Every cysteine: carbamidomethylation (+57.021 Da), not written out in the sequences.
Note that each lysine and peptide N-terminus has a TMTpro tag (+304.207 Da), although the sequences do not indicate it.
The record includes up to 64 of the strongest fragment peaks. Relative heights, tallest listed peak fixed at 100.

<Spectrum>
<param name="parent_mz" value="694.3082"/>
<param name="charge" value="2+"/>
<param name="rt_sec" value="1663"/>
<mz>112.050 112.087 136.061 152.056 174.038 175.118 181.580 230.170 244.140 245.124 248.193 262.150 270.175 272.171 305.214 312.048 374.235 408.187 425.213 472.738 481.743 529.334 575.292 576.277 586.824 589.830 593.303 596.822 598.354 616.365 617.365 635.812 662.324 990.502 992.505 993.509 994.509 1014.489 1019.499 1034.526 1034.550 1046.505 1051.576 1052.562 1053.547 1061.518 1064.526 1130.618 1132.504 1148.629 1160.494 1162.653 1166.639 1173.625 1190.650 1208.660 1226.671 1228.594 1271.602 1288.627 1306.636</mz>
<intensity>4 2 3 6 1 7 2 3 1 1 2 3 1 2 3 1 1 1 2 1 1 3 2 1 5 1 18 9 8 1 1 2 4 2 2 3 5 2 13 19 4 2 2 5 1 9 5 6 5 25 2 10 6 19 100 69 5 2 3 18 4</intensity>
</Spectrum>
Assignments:
- 112.087: imm. R-NH3
- 175.118: y1
- 244.140: y2-H2O
- 245.124: y2-NH3
- 262.150: y2
- 305.214: cleaved tag
- 408.187: y3-NH3
- 425.213: y3
- 575.292: y5-H2O
- 576.277: y5-NH3
- 593.303: y5
- 662.324: y6-H3PO4
Proposed sequence: S(ph)RS(ph)PAYSR - 0.90
Modifications: phosphorylation on S1 and phosphorylation on S3 | Molecular formula: C46[13C]7H89N15[15N]2O22P2 | Monoisotopic mass: 1386.6019 Da | Precursor error: -0.0 ppm | Share of listed intensity explained: 10% | Protein: Cyclin-dependent kinase 12 (Cdk12, Q14AX6) | Position in protein: 356-363 | Organism: Mus musculus | Observed mass: 1386.602 Da | Stretches of unproven order: S1-S3, P4-A5

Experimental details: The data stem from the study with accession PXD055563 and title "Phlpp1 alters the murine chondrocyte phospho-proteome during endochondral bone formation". Species: Mus musculus. Digestion: trypsin. What were the spectra measured on? Orbitrap Fusion Lumos.